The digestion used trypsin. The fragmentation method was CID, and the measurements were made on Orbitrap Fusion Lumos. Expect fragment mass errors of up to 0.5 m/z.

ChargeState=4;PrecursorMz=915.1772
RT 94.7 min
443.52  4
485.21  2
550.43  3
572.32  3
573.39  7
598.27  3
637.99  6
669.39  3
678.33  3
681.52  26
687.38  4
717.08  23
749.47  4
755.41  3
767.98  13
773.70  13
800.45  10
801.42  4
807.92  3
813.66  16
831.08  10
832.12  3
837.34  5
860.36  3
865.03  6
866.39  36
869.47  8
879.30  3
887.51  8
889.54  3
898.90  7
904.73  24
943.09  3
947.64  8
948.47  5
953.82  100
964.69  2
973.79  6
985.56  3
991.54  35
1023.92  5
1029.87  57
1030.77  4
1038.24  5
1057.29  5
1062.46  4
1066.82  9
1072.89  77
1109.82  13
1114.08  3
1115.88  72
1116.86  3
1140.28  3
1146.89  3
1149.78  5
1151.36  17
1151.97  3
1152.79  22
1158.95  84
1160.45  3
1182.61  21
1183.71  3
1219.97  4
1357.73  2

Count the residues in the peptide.
It has 32 residues.

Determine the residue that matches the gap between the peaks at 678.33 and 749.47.
The spacing comes out at 71.14. That corresponds to alanine (A), residue mass 71.04.

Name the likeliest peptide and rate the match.
  LAEEEDLFDSAHPEEGDLDLASESTAHAQSSK[+229.1629] - 0.99

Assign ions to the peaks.
550.43 is y(3)+, 678.33 is y(4)+, 749.47 is y(5)+, 681.52 is y(11)++, 717.08 is y(12)++, 773.70 is y(13)++, 831.08 is y(14)++, 887.51 is y(15)++, 1038.24 is y(18)++, 1151.36 is y(20)++, 767.98 is y(20)+++, 813.66 is y(21)+++, 866.39 is y(23)+++, 904.73 is y(24)+++, 953.82 is y(25)+++, 991.54 is y(26)+++, 1029.87 is y(27)+++, 1072.89 is y(28)+++, 1115.88 is y(29)+++, 1158.95 is y(30)+++, 1182.61 is y(31)+++, 572.32 is b(5)+, 687.38 is b(6)+, 800.45 is b(7)+, 1062.46 is b(9)+, 1357.73 is b(12)+, 943.09 is b(17)++, 869.47 is y(6)-NH3+, 1152.79 is y(30)-H2O+++, 947.64 is b(8)+ or y(25)-H2O+++, 801.42 is b(7)+ isotope

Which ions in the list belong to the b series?
b5, b6, b7, b9, b12 and b17.

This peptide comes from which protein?
Scaffold attachment factor B1 (SAFB, Q15424), residues 254 to 285 (shared; other genes: 1).

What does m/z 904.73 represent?
m/z 904.73 represents y(24)+++, namely the last 24 residues (DSAHPEEGDLDLASESTAHAQSSK), charge 3+.

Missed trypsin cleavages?
Count: 0.